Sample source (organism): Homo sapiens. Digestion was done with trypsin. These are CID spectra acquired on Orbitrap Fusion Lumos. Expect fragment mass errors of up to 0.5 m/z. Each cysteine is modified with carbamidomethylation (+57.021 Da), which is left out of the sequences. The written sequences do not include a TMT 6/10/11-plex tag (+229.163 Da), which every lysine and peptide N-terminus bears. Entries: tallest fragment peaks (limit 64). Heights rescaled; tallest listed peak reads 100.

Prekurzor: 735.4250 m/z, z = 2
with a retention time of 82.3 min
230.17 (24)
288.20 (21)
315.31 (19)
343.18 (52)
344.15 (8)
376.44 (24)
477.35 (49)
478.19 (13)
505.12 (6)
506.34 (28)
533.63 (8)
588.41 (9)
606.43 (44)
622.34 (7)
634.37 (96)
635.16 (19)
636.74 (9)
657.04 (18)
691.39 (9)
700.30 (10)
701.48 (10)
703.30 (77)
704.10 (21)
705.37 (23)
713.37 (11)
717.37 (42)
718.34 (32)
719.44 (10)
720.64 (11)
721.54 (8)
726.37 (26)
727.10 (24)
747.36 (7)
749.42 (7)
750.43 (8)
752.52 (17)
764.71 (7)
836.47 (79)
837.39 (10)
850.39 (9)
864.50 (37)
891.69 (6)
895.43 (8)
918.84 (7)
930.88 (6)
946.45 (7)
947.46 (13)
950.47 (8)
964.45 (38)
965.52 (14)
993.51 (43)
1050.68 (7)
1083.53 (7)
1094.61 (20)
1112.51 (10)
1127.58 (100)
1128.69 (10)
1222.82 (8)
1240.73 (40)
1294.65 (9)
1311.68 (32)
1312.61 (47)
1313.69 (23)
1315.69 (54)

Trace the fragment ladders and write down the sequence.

In neutral form, the 2+ precursor at m/z 735.4250 has a mass of 1468.835 Da.

Take water plus a proton (19.018) as the start and read the y series from the C-terminus:
y1 376.44: +357.42 = K(+229.16)
y2 477.35: +100.91 = T
y ion 836.47: +359.12 = residues left unassigned
y ion 964.45: +127.98 = Q
y ion 1127.58: +163.13 = Y
Last y -> MH+ (whole peptide): 342.26 = L/I with the terminal +229.16

Reading the b ions from the N-terminus, with a proton (1.007) as the start:
b1 343.18: +342.17 = L/I with the terminal +229.16
b2 506.34: +163.16 = Y
b3 634.37: +128.03 = Q
b5 864.50: +230.13 = maybe D + D, or E + T, or M + V; order not shown
b6 993.51: +129.01 = E
b7 1094.61: +101.10 = T
Between the last b ion and the whole peptide (MH+ - H2O): 357.22 = K(+229.16)

These steps get as far as LYQ<gap 230.13>ETK, leaving the gaps open. I and L are not distinguished.

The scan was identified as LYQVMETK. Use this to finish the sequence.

230.13: VM, 230.109 by calculation
Total: 1468.837 Da calculated, 1468.835 Da from the precursor.

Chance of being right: 99%
Peak assignments:
- 315.31: a1
- 343.18: b1
- 376.44: y1
- 477.35: y2
- 478.19: y2 M+1
- 506.34: b2
- 588.41: y3-H2O
- 606.43: y3 or a3
- 634.37: b3
- 726.37: prec-H2O++
- 836.47: y5
- 837.39: y5 M+1
- 864.50: b5
- 946.45: y6-H2O
- 947.46: y6-NH3
- 964.45: y6
- 965.52: y6 M+1
- 993.51: b6
- 1094.61: b7
- 1127.58: y7
- 1128.69: y7 M+1